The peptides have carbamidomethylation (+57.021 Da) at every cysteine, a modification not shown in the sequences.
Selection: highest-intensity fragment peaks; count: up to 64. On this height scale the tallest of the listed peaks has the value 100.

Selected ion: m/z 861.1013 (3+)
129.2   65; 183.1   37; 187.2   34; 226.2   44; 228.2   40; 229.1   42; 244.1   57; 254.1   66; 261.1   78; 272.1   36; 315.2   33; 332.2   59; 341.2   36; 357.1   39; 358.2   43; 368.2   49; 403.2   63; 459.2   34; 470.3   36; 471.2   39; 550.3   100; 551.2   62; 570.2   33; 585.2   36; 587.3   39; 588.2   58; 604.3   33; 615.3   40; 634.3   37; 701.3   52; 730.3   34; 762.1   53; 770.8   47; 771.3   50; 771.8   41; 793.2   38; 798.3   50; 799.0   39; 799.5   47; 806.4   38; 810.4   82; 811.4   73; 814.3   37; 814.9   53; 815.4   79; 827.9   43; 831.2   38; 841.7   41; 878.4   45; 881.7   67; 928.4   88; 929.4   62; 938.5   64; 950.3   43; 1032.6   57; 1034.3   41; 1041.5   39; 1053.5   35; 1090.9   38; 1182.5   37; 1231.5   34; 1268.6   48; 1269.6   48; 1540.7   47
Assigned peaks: {"b_2": 228.2, "y_2": 261.1, "y_3": 332.2, "y_4": 403.2, "b_5": 470.3, "y_5": 550.3, "b_6": 585.2, "b_15^2": 701.3, "y_15^2": 771.3, "y_7": 810.4, "b_8": 815.4, "y_16^2": 827.9, "b_9": 928.4, "b_9 iso1": 929.4, "y_8": 938.5, "b_10": 1041.5, "y_9": 1053.5, "y_11": 1268.6, "y_15": 1540.7}
Putative peptide: LNGGKDDDLLSGGASQDKFIFAANK [99%]
Chemical formula: C112H177N31O39; Cleavages seen: 15 of 24; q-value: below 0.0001; Stretches of unproven order: L1-N2, G3-K5, S11-A14, F19-I20, N24-K25

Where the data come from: The biological material was derived from Trichodesmium erythraeum IMS101. Sample conditions: strain: IMS101. The peptides result from digestion with trypsin. MS used: Orbitrap Fusion. MS2 resolution: low (0.5 m/z tolerance).